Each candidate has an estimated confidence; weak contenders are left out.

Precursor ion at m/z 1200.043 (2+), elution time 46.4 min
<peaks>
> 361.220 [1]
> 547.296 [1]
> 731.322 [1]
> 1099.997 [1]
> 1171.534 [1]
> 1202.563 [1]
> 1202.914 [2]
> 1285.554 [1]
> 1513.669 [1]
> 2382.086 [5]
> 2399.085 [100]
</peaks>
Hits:
1) SIGTNEEGVQVSEMDFEWSVR: 0.90
Mods: none | Share of listed intensity explained: 91% | Cleavages seen: 5 of 20 | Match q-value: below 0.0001 | Order not fixed by the main ion series: S1-I2, G3-E7, G8-V11, S12-E17, S19-R21
Ions assigned:
mz,ion
361.220,y3
547.296,y4
1285.554,y10
1099.997,y19(2+)
731.322,b7
2399.085,precursor

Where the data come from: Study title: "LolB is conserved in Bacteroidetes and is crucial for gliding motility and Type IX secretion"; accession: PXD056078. Species of origin: Flavobacterium johnsoniae. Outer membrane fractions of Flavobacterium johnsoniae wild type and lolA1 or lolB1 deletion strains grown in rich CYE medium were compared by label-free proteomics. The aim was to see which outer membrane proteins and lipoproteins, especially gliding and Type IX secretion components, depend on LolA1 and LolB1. Proteolysis was carried out with trypsin. Which instrument? timsTOF Pro.